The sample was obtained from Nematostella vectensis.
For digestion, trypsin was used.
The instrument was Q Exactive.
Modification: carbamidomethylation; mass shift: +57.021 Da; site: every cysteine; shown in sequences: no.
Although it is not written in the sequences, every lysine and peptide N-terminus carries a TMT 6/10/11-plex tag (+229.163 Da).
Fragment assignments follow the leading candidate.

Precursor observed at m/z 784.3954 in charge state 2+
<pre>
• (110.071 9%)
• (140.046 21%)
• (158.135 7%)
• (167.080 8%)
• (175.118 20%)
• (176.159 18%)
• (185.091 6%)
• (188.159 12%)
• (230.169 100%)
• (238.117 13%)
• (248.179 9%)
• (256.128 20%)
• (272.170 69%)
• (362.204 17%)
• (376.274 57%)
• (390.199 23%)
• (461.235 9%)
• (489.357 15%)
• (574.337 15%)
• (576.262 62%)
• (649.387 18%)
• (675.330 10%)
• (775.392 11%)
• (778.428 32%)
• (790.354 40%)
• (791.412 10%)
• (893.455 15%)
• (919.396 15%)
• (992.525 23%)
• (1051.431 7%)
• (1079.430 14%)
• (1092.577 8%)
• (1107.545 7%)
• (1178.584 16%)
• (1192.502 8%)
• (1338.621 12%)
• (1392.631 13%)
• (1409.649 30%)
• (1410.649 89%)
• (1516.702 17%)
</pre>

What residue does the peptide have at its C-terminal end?
Lysine (K).

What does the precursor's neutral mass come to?
Subtract 1.00728 from the m/z and multiply the result by 2: 1566.776 Da.

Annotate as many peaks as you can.
376.274 -> y1, 489.357 -> y2, 649.387 -> y3, 778.428 -> y4, 893.455 -> y5, 992.525 -> y6, 1107.545 -> y7, 1178.584 -> y8, 390.199 -> b1, 461.235 -> b2, 576.262 -> b3, 675.330 -> b4, 790.354 -> b5, 919.396 -> b6, 1079.430 -> b7, 1192.502 -> b8, 362.204 -> a1, 1051.431 -> a7, 775.392 -> parent-18^2, 230.169 -> tag ion

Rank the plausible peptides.
  CADVDECIK | 99%

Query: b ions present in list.
b1, b2, b3, b4, b5, b6, b7 and b8.

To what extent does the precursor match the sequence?
The m/z should be 784.3967 in theory, so the error is -1.6 ppm.

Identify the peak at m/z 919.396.
That's b6 at m/z 919.396, in other words the first 6 residues (CADVDE), charge 1+.

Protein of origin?
EGF-like domain-containing protein (NEMVEDRAFT_v1g80370, A7RGE4), residues 537 to 545.